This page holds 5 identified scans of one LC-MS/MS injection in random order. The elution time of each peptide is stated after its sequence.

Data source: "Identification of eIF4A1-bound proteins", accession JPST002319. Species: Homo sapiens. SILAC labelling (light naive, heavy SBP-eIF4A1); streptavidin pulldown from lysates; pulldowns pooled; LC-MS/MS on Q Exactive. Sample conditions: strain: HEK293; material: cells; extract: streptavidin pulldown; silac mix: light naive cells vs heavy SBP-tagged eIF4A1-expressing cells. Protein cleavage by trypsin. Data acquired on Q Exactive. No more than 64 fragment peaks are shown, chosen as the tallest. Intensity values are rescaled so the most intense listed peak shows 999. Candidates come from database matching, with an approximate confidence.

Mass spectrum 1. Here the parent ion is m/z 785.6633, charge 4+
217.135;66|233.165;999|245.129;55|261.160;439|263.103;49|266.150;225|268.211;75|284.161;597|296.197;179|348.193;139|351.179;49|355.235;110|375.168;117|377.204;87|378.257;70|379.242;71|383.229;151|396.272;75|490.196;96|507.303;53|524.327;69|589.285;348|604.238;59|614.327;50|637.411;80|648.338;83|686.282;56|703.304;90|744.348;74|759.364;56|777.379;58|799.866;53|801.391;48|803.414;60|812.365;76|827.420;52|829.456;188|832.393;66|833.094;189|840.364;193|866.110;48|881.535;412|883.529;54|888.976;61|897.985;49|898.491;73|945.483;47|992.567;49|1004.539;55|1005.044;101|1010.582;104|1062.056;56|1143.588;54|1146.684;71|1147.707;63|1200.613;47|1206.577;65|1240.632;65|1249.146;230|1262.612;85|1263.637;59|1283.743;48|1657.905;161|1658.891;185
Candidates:
1. FLSPVVPNYDNVHPNYHK(+8)EPFLQQLK(+8)	0.99
Marked peaks: 268.211 = y(2), 396.272 = y(3), 524.327 = y(4), 637.411 = y(5), 881.535 = y(7), 1010.582 = y(8), 1146.684 = y(9), 1283.743 = y(10), 1657.905 = y(13), 829.456 = y(13)^2+, 897.985 = y(14)^2+, 1004.539 = y(16)^2+, 1062.056 = y(17)^2+, 1143.588 = y(18)^2+, 1200.613 = y(19)^2+, 1249.146 = y(20)^2+, 833.094 = y(20)^3+, 866.110 = y(21)^3+, 261.160 = b(2), 348.193 = b(3), 378.257 = y(3)-18, 379.242 = y(3)-17, 507.303 = y(4)-17, 992.567 = y(8)-18, 888.976 = y(14)-18^2+, 1240.632 = y(20)-17^2+, 233.165 = a(2), 217.135 = internal-PF-28, 245.129 = internal-PF, 266.150 = internal-SPV-18, 284.161 = internal-SPV, 296.197 = internal-PVV, 351.179 = internal-NVH, 375.168 = internal-PNY, 383.229 = internal-SPVV, 490.196 = internal-PNYD, 604.238 = internal-PNYDN, 614.327 = internal-PFLQQ, 648.338 = internal-PNYHK(+8), 703.304 = internal-PNYDNV, 777.379 = internal-PNYHK(+8)E, 898.491 = y(14)^2+ 13C, 1005.044 = y(16)^2+ 13C
Retention time: 72.6 min

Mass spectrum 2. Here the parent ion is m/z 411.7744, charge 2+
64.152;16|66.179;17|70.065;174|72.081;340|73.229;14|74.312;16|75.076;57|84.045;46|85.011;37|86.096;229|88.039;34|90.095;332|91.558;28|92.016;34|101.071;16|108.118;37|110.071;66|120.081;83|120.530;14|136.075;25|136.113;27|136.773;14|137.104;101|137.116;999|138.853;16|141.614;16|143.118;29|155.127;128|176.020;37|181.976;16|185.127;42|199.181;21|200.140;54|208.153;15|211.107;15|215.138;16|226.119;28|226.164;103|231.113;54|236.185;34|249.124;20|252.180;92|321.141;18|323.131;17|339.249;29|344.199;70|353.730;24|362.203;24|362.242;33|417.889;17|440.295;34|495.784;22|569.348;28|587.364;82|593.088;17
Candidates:
1. VK(+8)FTLAK(+8)	0.99
Marked peaks: 155.127 = y(1), 226.164 = y(2), 339.249 = y(3), 440.295 = y(4), 587.364 = y(5), 362.242 = y(6)^2+, 236.185 = b(2), 137.116 = y(1)-18, 208.153 = y(2)-18, 569.348 = y(5)-18, 353.730 = y(6)-17^2+, 72.081 = immonium V, 86.096 = immonium L/I, 120.081 = immonium F
Retention time: 40.5 min

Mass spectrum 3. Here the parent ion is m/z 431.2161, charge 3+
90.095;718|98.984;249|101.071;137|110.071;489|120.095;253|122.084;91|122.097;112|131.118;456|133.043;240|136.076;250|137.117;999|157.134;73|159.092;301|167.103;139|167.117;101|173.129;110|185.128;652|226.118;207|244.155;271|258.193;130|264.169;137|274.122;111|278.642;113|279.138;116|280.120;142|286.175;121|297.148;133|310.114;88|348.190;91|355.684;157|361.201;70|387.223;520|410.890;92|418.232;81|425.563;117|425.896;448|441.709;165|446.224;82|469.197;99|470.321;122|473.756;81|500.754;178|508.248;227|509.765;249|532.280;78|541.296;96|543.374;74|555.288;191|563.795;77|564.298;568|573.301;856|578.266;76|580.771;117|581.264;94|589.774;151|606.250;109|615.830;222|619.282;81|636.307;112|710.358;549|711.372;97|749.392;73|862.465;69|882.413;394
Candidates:
1. IC(cam)K(+8)GDHWTTR(+10)	0.99
Marked peaks: 185.128 = y(1), 286.175 = y(2), 387.223 = y(3), 573.301 = y(4), 710.358 = y(5), 355.684 = y(5)^2+, 882.413 = y(7), 441.709 = y(7)^2+, 509.765 = y(8)^2+, 589.774 = y(9)^2+, 274.122 = b(2), 167.117 = y(1)-18, 555.288 = y(4)-18, 278.642 = y(4)-17^2+, 500.754 = y(8)-18^2+, 580.771 = y(9)-18^2+, 581.264 = y(9)-17^2+, 310.114 = internal-GDH, 446.224 = internal-K(+8)GDH, 469.197 = internal-C(cam)K(+8)GD, 110.071 = immonium H, 133.043 = immonium C(cam), 159.092 = immonium W
Retention time: 26.9 min

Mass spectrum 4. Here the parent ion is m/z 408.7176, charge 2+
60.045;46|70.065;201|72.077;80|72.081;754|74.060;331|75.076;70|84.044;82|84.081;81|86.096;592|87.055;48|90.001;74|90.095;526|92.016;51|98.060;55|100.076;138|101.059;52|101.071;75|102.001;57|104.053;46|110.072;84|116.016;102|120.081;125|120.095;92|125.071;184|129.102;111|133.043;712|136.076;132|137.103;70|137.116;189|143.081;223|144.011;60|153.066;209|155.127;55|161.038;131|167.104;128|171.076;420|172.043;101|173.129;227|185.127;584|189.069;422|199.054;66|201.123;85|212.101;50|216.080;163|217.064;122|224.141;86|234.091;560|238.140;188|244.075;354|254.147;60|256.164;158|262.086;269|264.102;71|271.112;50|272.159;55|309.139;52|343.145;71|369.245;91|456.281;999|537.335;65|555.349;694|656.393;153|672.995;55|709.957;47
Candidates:
1. C(cam)TVSLAR(+10)	0.99
Marked peaks: 185.127 = y(1), 256.164 = y(2), 369.245 = y(3), 456.281 = y(4), 555.349 = y(5), 656.393 = y(6), 262.086 = b(2), 537.335 = y(5)-18, 244.075 = b(2)-18, 343.145 = b(3)-18, 133.043 = a(1), 234.091 = a(2), 173.129 = internal-TV-28, 201.123 = internal-TV, 272.159 = internal-SLA, 60.045 = immonium S, 72.081 = immonium V, 74.060 = immonium T, 86.096 = immonium L/I
Retention time: 34.0 min

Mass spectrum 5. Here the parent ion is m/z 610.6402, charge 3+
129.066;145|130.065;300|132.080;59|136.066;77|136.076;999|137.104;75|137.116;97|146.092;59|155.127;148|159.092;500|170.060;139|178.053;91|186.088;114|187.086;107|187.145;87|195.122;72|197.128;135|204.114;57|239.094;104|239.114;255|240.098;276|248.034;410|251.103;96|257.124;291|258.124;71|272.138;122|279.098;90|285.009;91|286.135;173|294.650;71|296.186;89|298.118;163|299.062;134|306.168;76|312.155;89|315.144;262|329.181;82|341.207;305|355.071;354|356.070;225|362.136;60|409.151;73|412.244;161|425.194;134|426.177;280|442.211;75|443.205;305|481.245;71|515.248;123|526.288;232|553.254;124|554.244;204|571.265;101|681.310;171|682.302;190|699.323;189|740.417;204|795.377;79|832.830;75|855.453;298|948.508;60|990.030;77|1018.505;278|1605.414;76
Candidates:
1. QQWQQLYDTLNAWK(+8)	0.99
Marked peaks: 155.127 = y(1), 341.207 = y(2), 412.244 = y(3), 526.288 = y(4), 740.417 = y(6), 855.453 = y(7), 1018.505 = y(8), 257.124 = b(2), 443.205 = b(3), 571.265 = b(4), 699.323 = b(5), 137.116 = y(1)-18, 239.114 = b(2)-18, 240.098 = b(2)-17, 425.194 = b(3)-18, 426.177 = b(3)-17, 553.254 = b(4)-18, 554.244 = b(4)-17, 681.310 = b(5)-18, 682.302 = b(5)-17, 795.377 = b(6)-17, 186.088 = internal-NA, 251.103 = internal-YD-28, 258.124 = internal-AW, 279.098 = internal-YD, 315.144 = internal-QW, 329.181 = internal-TLN, 136.076 = immonium Y, 159.092 = immonium W
Retention time: 89.2 min